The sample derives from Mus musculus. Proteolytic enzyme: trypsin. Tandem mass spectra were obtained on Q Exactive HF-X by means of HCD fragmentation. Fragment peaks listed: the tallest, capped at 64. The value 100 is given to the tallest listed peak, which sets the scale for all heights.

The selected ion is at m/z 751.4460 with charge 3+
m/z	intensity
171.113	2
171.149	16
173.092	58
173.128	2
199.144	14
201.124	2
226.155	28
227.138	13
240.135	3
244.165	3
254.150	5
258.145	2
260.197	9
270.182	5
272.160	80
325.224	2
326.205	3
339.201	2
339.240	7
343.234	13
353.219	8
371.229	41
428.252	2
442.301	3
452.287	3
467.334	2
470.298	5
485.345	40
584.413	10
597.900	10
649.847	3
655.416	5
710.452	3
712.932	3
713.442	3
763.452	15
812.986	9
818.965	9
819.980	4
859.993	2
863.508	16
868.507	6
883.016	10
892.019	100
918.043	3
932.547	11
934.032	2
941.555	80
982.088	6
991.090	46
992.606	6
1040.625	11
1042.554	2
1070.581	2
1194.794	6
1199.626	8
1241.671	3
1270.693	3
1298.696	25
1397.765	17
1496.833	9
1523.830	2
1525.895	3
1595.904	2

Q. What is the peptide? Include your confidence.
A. TAVVVGTVTDDVRILEVPKLK (99%)

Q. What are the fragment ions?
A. int. AV (171.113); int. VV-CO (171.149); b2 (173.092); int. TV-CO (173.128); int. VV (199.144); int. TV (201.124); int. PK (226.155); int. VGT-H2O (240.135); a3 (244.165); b3-H2O (254.150); int. VGT (258.145); y2 (260.197); int. AVV (270.182); b3 (272.160); int. VPK (325.224); int. PKL (339.240); a4 (343.234); b4-H2O (353.219); b4 (371.229); a5 (442.301); b5-H2O (452.287); y4-H2O (467.334); b5 (470.298); y4 (485.345); y5 (584.413); y10++ (597.900); y11++ (655.416); y12++ (712.932); y13++ (763.452); y14++ (812.986); y15++ (863.508); y16-H2O++ (883.016); y16++ (892.019); y17-H2O++ (932.547); y17++ (941.555); y18-H2O++ (982.088); y18++ (991.090); y19++ (1040.625); y10 (1194.794); y13 (1525.895)

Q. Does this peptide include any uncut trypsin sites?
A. Yes, 2: after R13 and K19.

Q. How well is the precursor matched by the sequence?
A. m/z (calc) = 751.4457; error = +0.5 ppm.